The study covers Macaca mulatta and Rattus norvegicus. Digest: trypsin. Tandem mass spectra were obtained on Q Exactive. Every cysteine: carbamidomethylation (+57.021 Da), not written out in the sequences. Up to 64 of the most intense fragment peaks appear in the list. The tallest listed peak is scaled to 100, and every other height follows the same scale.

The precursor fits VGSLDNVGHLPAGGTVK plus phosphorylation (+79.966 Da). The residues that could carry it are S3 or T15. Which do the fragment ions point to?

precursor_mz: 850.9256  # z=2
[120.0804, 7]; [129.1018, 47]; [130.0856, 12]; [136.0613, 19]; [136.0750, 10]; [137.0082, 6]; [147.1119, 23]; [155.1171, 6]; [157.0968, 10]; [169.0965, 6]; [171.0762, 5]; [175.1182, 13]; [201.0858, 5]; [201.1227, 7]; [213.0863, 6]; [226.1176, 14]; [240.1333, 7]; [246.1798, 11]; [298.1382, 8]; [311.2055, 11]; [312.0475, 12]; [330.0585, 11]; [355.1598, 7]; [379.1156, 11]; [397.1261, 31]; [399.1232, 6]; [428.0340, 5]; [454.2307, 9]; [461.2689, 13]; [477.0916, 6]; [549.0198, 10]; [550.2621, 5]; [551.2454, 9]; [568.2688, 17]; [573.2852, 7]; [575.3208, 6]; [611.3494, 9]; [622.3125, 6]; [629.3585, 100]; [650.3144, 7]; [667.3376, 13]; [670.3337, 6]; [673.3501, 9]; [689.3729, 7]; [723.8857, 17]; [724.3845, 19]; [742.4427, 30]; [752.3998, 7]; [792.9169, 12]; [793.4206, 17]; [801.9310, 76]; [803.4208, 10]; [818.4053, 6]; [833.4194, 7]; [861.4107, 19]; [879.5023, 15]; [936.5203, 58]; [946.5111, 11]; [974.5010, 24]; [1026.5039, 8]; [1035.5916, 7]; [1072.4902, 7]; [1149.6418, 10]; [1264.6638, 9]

It is on S3, making the peptide VGS[+79.9663]LDNVGHLPAGGTVK. Evidence: y7 at 629.3585, y8 at 742.4427 and y10 at 936.5203. Fits S3. Does not fit T15.

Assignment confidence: 99%
Matched peaks: [(129.1018, "a2"), (130.0856, "y1-NH3"), (147.1119, "y1"), (157.0968, "b2"), (169.0965, "internal-PA"), (201.1227, "internal-TV"), (226.1176, "b3-H3PO4"), (246.1798, "y2"), (454.2307, "b5-H3PO4"), (461.2689, "y5"), (568.2688, "b6-H3PO4"), (575.3208, "y12^2"), (611.3494, "y7-H2O"), (629.3585, "y7"), (667.3376, "b7-H3PO4"), (689.3729, "y14^2"), (723.8857, "y15-H3PO4^2"), (724.3845, "y15-H3PO4^2+i"), (742.4427, "y8"), (752.3998, "y16-H3PO4^2"), (801.9310, "parent-H3PO4^2"), (861.4107, "b9-H3PO4"), (879.5023, "y9"), (936.5203, "y10"), (974.5010, "b10-H3PO4"), (1035.5916, "y11"), (1072.4902, "b10"), (1149.6418, "y12"), (1264.6638, "y13")]